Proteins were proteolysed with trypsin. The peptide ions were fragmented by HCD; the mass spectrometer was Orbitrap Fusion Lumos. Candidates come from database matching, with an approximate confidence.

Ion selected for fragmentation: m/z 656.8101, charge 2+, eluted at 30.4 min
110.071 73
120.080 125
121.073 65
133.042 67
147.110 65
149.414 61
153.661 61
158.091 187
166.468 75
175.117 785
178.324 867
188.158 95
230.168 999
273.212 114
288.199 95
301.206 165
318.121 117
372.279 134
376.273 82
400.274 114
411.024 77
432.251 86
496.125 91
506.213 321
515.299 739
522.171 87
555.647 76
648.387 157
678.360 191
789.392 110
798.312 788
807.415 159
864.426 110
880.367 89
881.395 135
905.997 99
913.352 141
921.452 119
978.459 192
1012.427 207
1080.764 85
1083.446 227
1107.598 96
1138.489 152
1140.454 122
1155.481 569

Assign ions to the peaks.
133.04 is Imm-C(cam) | 158.09 is y1-NH3 | 175.12 is y1 | 230.17 is tag ion | 318.12 is y2-NH3 | 372.28 is a2 | 400.27 is b2 | 506.21 is y5 | 515.30 is b3 | 678.36 is b4 | 789.39 is b5-H2O | 798.31 is y7 | 807.42 is b5 | 864.43 is b6 | 913.35 is y8 | 921.45 is b7 | 978.46 is b8 | 1138.49 is b9

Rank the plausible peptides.
[+229.1629]-GLDYEGGGC[+57.0215]R (0.99)

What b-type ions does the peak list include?
b2, b3, b4, b5, b6, b7, b8 and b9.

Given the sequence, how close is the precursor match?
Error in ppm: -1.8 (calculated m/z 656.8113).

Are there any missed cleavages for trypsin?
Zero.

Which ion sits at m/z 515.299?
That peak, m/z 515.299, is b3: the first 3 residues (GLD), charge 1+.